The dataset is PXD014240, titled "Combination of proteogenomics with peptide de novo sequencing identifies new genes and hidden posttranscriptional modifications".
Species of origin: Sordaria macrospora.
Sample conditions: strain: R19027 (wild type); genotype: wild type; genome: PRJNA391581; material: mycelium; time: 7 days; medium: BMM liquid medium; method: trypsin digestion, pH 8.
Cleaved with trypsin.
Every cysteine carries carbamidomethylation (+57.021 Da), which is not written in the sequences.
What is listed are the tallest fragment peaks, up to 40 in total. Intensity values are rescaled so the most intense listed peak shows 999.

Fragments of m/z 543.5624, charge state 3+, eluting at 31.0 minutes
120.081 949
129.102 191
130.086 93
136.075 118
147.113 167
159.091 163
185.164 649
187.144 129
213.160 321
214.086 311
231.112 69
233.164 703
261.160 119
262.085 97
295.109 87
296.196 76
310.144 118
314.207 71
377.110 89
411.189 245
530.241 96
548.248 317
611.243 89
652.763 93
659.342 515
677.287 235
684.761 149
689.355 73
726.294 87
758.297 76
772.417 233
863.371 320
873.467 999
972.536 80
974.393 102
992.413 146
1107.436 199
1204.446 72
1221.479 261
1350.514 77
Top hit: LFM(ox)NDEWEHTM(diox)K
Est. probability: 90%
Precursor error: +0.4 ppm
Intensity explained: 59%
Protein match: Actin-like ATPase domain-containing protein (SMACR_05288, A0A8S8ZKZ6)
Protein positions: 343-354
Precursor neutral mass: 1627.665 Da
Order not shown by the fragments: none
Fragment annotation: immonium F at 120.081, y1-18 at 129.102, y1-17 at 130.086, y1 at 147.113, immonium W at 159.091, a2 at 233.164, b2 at 261.160, internal M(ox)N at 262.085, internal FM(ox) at 295.109, y2 at 310.144, internal M(ox)ND at 377.110, y3 at 411.189, y4-18 at 530.241, y4 at 548.248, y9(2+) at 611.243, y10-64(2+) at 652.763, y5 at 677.287, y10(2+) at 684.761, y11-64(2+) at 726.294, y11(2+) at 758.297, y6 at 863.371, y7-18 at 974.393, y7 at 992.413, y8 at 1107.436, y9-17 at 1204.446, y9 at 1221.479, y10-18 at 1350.514